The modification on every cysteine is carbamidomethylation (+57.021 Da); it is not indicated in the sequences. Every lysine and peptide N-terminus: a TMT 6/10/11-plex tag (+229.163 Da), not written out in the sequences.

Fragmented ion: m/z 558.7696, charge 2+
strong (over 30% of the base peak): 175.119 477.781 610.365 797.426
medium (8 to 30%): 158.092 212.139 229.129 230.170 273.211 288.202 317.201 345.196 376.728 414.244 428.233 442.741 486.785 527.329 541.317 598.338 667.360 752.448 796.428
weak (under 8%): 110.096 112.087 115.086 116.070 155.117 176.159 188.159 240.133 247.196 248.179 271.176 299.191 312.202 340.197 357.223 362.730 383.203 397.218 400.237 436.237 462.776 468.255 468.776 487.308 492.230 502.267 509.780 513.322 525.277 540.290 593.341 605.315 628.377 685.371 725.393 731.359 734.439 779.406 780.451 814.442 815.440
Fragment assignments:
- 175.119: y1+
- 288.202: y2+
- 345.196: b1+
- 492.230: b2+
- 605.315: b3+
- 158.092: y1-NH3+
- 271.176: y2-NH3+
- 357.223: y3-H3PO4+
- 414.244: y4-H3PO4+
- 527.329: y5-H3PO4+
- 428.233: b2-CH4SO+
- 541.317: b3-CH4SO+
- 598.338: b4-CH4SO+
- 731.359: b5-H3PO4+
- 317.201: a1+
- 509.780: parent-H3PO4++
- 112.087: Imm-R-NH3
- 230.170: cleaved tag
Peptide call: DM(ox)LGS(ph)LR (near certain)
Elemental formula: C40[13C]4H79N11[15N]O17PS; Calculated monoisotopic mass: 1115.5249 Da; Intensity explained: 35%; From protein: Cdc42 effector protein 4 (CDC42EP4, Q9H3Q1); Position in protein: 101-107; Precursor neutral mass: 1115.525 Da; Residues whose order the peaks leave open: G4-S5

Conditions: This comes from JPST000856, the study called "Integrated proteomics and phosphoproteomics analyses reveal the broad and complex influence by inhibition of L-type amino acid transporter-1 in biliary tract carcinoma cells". The biological source of the sample is Homo sapiens. The sample: strain: KKU-100; material: biliary tract cancer cells; extract: IMAC phosphopeptide enrichment. Proteins were cut into peptides with trypsin. Instrument used: Q Exactive.